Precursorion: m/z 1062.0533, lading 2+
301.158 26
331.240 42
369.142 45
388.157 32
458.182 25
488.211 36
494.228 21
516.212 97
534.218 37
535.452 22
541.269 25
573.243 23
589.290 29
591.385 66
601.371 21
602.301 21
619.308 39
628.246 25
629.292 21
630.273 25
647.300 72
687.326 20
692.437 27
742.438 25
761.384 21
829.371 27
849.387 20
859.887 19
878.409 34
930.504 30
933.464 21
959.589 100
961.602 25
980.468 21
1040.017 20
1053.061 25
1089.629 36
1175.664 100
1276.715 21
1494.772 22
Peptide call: EQEFIEATSEPGITFLLAK
Confidence: fairly high
Modifications: none
Monoisotopic mass: 2122.0834 Da
Bond coverage: 7 of 18
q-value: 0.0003
Precursor neutral mass: 2122.092 Da
Order not fixed by the main ion series: E1-F4, E6-A7, S9-E10, P11-I13, F15-K19
Peak assignments: b3-H2O (369.142) | b4-H2O (516.212) | b4 (534.218) | y5 (591.385) | a5 (619.308) | b5-H2O (629.292) | b5-NH3 (630.273) | b5 (647.300) | y6 (692.437) | b7-H2O (829.371) | y9 (959.589) | y11 (1175.664) | y12 (1276.715)

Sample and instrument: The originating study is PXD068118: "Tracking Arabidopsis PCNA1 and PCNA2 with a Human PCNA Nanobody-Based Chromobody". The sample comes from Arabidopsis thaliana. Conditions of this sample: material: flower buds; genotype: pPCNA1-PCNA1-TagRFP expressing; treatment: pull-down with RFP-Trap; extract: formaldehyde cross-linked RFP-Trap immunoprecipitate. Peptides were generated by digestion with trypsin. Acquisition instrument: timsTOF Pro 2.